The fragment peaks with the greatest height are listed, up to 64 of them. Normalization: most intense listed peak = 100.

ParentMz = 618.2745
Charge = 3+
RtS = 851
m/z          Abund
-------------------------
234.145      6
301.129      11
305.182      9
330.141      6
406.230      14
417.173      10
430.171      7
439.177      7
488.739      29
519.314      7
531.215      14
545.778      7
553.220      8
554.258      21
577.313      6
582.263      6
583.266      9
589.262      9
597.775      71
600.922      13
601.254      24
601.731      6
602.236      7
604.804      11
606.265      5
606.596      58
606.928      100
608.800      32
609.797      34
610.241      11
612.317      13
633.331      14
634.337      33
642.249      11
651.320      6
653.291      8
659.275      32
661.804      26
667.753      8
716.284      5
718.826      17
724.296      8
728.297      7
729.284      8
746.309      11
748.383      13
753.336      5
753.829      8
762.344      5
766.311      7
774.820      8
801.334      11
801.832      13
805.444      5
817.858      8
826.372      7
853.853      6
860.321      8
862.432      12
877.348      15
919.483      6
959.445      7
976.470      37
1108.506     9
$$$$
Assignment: SNQSNQSMNNNDLTASK
Reliability: very strong
Mass error: -0.0 ppm
Backbone bonds with an ion: 14 of 16
What each peak is: y2 (234.145), y3 (305.182), b3 (330.141), y4 (406.230), b4 (417.173), y9++ (488.739), y5 (519.314), b5 (531.215), y10++ (554.258), y11-NH3++ (589.262), y11++ (597.775), y6 (634.337), b6-NH3 (642.249), y12-NH3++ (653.291), b6 (659.275), y12++ (661.804), y13++ (718.826), b7-H2O (728.297), b7-NH3 (729.284), b7 (746.309), y7 (748.383), y14-H2O++ (753.336), y14-NH3++ (753.829), y14++ (762.344), y15-NH3++ (817.858), y15++ (826.372), b8-NH3 (860.321), y8 (862.432), b8 (877.348), y9-NH3 (959.445), y9 (976.470)

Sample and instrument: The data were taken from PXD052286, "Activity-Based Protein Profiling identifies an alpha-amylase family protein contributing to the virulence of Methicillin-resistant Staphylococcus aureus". Organism of origin: Staphylococcus aureus. The sample: strain: USA300 JE2; material: cells; medium: tryptic soy agar with 100 mM MgCl2; time: 24 h growth; extract: streptavidin enrichment of probe-labelled proteins. The peptides come from proteins digested with trypsin. The fragmentation method was CID, and the measurements were made on LTQ Orbitrap.